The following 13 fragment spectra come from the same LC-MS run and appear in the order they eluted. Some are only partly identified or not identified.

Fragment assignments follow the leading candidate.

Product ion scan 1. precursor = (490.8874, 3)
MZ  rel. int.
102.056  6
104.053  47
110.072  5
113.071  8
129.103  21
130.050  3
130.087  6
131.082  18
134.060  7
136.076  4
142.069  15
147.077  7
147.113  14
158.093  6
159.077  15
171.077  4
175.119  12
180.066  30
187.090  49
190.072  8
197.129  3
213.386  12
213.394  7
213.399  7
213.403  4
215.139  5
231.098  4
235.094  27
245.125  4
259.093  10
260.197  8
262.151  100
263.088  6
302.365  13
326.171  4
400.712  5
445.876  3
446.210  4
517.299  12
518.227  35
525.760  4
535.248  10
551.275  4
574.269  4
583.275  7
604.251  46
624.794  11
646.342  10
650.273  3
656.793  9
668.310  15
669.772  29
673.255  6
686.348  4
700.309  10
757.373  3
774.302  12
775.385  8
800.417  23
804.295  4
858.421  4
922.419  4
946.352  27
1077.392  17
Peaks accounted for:
  147.113 y1 +K
  260.197 y2 +L
  517.299 y4 +EQ
  646.342 y5 +E
  775.385 y6 +E
  922.419 y7 +M[Oxidation]
  525.760 y8(2+) +K
  583.275 y9(2+) +D
  656.793 y10(2+) +M[Oxidation]
  700.309 y11(2+) +S
  159.077 b2 +AS
  129.103 y1-H2O
  130.087 y1-NH3
  757.373 y6-H2O
  858.421 y7-CH4SO
  551.275 y9-CH4SO(2+)
  574.269 y9-H2O(2+)
  624.794 y10-CH4SO(2+)
  668.310 y11-CH4SO(2+)
  131.082 a2
  102.056 imm(E)
  104.053 imm(M)
Top hit: ASM[Oxidation]DKM[Oxidation]EEEQLK
Confidence: almost certain
PTMs: oxidation on M3 and oxidation on M6
Molecular formula: C58H99N15O25S2
Calculated monoisotopic mass: 1469.6378 Da

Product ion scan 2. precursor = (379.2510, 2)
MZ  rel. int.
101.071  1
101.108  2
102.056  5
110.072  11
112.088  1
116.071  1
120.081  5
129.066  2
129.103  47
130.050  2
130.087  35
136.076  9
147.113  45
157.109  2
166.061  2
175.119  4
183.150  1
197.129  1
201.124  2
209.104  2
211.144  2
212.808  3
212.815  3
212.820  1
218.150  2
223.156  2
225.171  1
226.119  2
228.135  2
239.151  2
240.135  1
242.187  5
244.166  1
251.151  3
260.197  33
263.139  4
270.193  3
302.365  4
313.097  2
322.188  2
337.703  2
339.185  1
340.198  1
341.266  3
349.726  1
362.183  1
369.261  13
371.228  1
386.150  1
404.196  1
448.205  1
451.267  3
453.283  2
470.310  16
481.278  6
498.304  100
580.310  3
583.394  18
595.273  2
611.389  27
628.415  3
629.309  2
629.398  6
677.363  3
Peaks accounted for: none made
Top hit: no reliable match

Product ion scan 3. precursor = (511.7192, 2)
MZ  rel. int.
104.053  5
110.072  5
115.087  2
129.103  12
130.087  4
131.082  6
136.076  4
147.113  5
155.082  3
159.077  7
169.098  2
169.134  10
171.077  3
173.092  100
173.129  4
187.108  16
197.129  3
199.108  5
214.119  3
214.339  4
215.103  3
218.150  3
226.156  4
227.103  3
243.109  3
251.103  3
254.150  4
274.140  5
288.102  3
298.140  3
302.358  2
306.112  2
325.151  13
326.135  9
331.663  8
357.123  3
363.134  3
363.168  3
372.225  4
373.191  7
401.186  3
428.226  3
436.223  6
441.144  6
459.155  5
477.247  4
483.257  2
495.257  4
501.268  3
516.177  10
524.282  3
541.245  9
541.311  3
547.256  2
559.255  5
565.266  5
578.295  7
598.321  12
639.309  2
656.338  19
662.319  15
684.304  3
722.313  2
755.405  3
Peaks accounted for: none made
Top hit: not identified

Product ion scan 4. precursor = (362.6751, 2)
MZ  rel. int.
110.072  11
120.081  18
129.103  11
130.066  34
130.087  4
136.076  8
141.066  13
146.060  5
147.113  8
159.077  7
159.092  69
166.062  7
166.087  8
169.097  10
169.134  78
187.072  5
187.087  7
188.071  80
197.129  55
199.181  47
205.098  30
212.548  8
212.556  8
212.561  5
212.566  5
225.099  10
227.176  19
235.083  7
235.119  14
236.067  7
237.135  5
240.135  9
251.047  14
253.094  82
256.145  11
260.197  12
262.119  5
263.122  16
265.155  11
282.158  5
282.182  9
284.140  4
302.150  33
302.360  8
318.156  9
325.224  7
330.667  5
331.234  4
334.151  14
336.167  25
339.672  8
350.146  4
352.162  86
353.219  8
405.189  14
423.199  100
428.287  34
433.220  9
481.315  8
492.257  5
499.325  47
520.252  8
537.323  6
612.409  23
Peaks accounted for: none made
Top hit: no peptide assigned

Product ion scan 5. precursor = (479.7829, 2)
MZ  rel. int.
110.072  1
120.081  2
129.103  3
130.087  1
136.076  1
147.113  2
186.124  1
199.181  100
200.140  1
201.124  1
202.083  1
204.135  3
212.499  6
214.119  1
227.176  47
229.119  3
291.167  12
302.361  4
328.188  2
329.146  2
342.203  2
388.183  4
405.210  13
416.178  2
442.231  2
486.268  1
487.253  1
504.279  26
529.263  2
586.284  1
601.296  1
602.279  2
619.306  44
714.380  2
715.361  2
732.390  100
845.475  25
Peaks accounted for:
  504.279 y4
  619.306 y5 +D
  732.390 y6 +L
  845.475 y7 +I
  227.176 b2 +II
  486.268 y4-H2O
  487.253 y4-NH3
  601.296 y5-H2O
  602.279 y5-NH3
  714.380 y6-H2O
  715.361 y6-NH3
  199.181 a2
  201.124 int IS
  229.119 int LD
  342.203 int ILD
Top hit: IILDISER
Confidence: highly likely
PTMs: none
Molecular formula: C42H75N11O14
Calculated monoisotopic mass: 957.5495 Da

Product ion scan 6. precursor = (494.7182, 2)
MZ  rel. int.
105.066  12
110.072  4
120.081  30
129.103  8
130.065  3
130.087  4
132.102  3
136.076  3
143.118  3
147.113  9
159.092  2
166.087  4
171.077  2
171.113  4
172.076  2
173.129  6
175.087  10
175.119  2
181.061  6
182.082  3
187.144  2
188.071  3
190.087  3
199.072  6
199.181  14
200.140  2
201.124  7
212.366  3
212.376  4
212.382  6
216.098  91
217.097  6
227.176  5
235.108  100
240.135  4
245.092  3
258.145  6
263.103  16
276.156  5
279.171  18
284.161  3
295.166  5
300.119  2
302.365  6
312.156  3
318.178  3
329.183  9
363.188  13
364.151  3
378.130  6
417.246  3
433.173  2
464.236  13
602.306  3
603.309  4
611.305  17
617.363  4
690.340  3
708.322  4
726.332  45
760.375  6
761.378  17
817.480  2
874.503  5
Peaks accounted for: none made
Top hit: no peptide assigned

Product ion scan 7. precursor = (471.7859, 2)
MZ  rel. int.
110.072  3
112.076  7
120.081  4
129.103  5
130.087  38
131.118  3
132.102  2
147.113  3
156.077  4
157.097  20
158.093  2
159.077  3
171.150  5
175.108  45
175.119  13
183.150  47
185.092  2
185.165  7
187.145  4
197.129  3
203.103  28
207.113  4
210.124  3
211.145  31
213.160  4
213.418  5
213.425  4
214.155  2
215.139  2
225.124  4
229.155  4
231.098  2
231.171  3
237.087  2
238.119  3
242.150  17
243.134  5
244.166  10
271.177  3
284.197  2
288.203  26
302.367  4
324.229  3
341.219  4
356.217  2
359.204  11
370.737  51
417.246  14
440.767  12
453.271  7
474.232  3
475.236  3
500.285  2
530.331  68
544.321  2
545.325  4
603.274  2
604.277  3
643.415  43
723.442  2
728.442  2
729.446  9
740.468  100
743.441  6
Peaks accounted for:
  175.119 y1 +R
  288.203 y2 +I
  417.246 y3 +E
  530.331 y4 +I
  643.415 y5 +L
  740.468 y6 +P
  370.737 y6(2+)
  203.103 b2 +TT
  158.093 y1-NH3
  271.177 y2-NH3
  723.442 y6-NH3
  185.092 b2-H2O
  175.108 a2
  183.150 int PL-CO
  211.145 int PL
  215.139 int IE-CO
  225.124 int IE-H2O
  243.134 int IE
  324.229 int PLI
  356.217 int LIE
  453.271 int PLIE
Top hit: TTPLIEIR
Confidence: highly likely
PTMs: none
Molecular formula: C42H75N11O13
Calculated monoisotopic mass: 941.5546 Da

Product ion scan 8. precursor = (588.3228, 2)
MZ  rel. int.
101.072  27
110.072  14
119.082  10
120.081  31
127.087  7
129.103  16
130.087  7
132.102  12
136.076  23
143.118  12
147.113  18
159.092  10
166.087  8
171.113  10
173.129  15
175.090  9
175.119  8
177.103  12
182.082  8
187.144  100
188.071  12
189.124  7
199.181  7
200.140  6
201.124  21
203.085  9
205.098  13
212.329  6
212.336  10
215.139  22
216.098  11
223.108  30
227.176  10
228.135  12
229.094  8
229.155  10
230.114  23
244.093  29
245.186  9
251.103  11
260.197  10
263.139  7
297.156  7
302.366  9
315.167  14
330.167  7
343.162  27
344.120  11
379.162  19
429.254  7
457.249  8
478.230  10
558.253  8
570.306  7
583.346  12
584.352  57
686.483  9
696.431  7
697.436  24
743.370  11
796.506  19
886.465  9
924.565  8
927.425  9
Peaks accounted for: none made
Top hit: unidentified
Some peaks fit a peptide that may have been co-isolated: SYQVIPQLAR (2+, m/z 587.84): y1 175.119, b2 251.103, b3 379.162, b4 478.230, y5 584.352, y6 697.436, y7 796.506, y8 924.565

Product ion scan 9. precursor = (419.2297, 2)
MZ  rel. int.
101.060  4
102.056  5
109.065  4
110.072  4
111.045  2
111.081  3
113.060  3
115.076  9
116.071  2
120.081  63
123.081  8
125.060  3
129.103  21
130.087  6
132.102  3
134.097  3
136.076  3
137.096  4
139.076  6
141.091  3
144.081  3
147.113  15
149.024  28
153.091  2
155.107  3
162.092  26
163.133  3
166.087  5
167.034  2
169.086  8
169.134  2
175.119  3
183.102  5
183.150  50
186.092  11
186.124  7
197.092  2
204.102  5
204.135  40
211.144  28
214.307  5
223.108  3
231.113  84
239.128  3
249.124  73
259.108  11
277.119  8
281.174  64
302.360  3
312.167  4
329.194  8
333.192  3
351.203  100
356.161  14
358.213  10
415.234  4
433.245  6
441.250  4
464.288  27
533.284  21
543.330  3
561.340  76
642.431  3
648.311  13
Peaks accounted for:
  147.113 y1 +K
  204.135 y2 +G
  351.203 y3 +F
  464.288 y4 +I
  561.340 y5 +P
  281.174 y5(2+)
  277.119 b2 +EF
  129.103 y1-H2O
  130.087 y1-NH3
  186.124 y2-H2O
  333.192 y3-H2O
  259.108 b2-H2O
  356.161 b3-H2O
  102.056 a1
  249.124 a2
  183.150 int PI-CO
  211.144 int PI
  358.213 int FPI
  415.234 int PIFG
  120.081 imm(F)
Top hit: EFPIFGK
Confidence: highly likely
PTMs: none
Molecular formula: C42H60N8O10
Calculated monoisotopic mass: 836.4432 Da

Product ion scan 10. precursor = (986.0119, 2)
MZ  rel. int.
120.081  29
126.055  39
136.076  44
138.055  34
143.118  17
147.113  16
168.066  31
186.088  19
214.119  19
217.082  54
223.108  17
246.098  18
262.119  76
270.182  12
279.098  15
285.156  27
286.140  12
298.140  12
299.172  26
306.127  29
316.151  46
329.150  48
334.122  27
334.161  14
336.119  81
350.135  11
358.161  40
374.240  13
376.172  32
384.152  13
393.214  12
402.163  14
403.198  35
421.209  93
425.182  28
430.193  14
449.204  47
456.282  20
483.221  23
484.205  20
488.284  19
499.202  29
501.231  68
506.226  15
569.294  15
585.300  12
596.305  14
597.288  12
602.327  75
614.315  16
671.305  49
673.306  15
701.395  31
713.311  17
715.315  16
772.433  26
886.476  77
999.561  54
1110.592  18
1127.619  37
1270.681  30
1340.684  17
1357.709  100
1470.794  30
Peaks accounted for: none made
Top hit: none found

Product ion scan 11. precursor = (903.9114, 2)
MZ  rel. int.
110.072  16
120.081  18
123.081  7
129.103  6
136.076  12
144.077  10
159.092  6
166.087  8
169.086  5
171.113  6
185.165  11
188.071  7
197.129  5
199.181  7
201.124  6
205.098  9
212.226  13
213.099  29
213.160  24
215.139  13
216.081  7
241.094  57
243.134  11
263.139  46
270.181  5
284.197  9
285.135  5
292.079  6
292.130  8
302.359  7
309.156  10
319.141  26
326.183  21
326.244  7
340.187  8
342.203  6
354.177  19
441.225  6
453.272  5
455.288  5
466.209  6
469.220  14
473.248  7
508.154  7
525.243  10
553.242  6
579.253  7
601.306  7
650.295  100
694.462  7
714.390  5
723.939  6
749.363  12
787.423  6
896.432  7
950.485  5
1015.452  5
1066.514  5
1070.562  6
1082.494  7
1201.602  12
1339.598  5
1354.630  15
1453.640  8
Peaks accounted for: none made
Top hit: not identified

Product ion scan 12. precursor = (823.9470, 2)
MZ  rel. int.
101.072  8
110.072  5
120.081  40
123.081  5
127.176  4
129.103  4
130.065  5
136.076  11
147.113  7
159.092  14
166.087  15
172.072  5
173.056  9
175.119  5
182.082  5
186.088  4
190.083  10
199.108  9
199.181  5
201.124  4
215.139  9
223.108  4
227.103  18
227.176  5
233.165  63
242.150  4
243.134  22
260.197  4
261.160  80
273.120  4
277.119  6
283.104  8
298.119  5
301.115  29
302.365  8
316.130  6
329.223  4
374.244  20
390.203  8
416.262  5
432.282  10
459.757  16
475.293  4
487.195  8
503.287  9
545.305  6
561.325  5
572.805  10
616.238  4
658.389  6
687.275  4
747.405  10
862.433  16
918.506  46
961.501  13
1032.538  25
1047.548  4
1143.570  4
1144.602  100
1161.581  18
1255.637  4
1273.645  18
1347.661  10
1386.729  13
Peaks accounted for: none made
Top hit: not identified

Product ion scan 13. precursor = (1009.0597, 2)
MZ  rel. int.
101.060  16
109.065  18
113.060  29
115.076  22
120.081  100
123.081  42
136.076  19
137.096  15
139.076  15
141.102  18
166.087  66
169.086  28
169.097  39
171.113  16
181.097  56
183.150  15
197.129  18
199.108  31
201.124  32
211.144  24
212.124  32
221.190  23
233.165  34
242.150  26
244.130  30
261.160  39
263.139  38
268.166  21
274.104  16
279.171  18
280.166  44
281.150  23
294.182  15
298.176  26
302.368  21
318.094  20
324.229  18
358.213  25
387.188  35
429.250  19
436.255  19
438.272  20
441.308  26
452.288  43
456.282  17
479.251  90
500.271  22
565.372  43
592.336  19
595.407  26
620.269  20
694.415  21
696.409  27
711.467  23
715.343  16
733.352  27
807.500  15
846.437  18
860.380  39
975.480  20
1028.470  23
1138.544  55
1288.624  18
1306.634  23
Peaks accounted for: none made
Top hit: unassigned

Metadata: The sample was taken from Legionella pneumophila. Enzymatic digestion was performed using trypsin. The peptide ions were fragmented by HCD; the mass spectrometer was Q Exactive.